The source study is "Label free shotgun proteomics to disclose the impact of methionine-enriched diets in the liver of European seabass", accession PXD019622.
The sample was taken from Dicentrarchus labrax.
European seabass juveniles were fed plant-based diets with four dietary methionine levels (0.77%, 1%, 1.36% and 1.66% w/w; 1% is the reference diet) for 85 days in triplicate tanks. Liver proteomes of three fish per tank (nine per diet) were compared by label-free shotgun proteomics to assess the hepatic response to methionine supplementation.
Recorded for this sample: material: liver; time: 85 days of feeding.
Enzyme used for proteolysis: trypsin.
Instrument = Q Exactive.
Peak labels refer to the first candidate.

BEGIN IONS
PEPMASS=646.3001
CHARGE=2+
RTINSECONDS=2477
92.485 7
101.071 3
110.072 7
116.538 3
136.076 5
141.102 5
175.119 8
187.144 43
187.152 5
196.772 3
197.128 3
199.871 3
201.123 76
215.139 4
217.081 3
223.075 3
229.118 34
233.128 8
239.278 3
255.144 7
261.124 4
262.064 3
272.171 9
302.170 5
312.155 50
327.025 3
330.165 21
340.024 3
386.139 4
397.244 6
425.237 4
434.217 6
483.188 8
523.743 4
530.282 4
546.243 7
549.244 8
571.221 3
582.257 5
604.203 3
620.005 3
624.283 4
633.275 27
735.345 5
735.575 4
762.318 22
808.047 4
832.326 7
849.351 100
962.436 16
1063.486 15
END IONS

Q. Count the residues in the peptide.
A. Number of residues: 11.

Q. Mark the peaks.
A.
849.35 y7
201.12 a2
312.16 b3-18
187.14 IT-28 internal
229.12 b2
633.28 y5
762.32 y6
330.17 b3
962.44 y8
1063.49 y9
272.17 y2
175.12 y1
255.14 y2-17
546.24 y4
832.33 y7-17
302.17 a3
425.24 b4-18
530.28 b5
215.14 IT internal
217.08 SE internal
197.13 IT-18 internal

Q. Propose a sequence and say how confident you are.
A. DITISESNC(cam)PR (confident)

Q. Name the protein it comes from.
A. Collagen type VI alpha 3 chain (A0A8C4H2E7), residues 2241 to 2251 (shared; other genes: 2).

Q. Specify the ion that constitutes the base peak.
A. Peak at m/z 849.351, assigned y7: the last 7 residues (SESNCPR), charge 1+.

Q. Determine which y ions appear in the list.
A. y1, y2, y4, y5, y6, y7, y8 and y9.

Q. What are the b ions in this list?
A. b2, b3 and b5.